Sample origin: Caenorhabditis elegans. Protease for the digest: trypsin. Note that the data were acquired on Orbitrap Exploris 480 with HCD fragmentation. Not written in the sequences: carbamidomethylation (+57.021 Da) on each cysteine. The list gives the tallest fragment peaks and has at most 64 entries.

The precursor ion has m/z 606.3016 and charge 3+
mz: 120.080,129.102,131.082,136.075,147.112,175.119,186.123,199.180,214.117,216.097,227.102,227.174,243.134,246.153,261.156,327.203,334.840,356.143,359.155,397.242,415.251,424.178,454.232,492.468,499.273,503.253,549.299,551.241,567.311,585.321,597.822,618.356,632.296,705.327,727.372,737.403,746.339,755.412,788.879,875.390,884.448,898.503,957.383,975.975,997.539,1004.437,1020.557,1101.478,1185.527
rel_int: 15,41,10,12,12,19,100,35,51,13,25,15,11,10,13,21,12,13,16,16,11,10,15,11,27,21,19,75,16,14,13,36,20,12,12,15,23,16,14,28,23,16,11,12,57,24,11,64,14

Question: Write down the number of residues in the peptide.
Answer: 16 amino acid residues.

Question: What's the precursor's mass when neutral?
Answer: 1815.883 Da, obtained as 3 × (m/z − 1.00728).

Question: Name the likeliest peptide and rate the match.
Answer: LLSTSTIPEENEEQAR
Reliability: high

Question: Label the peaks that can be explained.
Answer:
ion	m/z
y1	175.119
a2	199.180
b2	227.174
y2	246.153
int(PEE)	356.143
b4-H2O	397.242
b4	415.251
y4	503.253
y9^2+	551.241
b6-H2O	585.321
y5	632.296
y6	746.339
y7	875.390
y8	1004.437
y9	1101.478

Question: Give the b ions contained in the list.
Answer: b2 and b4.

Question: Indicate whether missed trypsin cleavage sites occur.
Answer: None.

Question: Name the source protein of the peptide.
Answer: Signal recognition particle 14 kDa protein (CELE_F25G6.9, O16928), residues 535 to 550.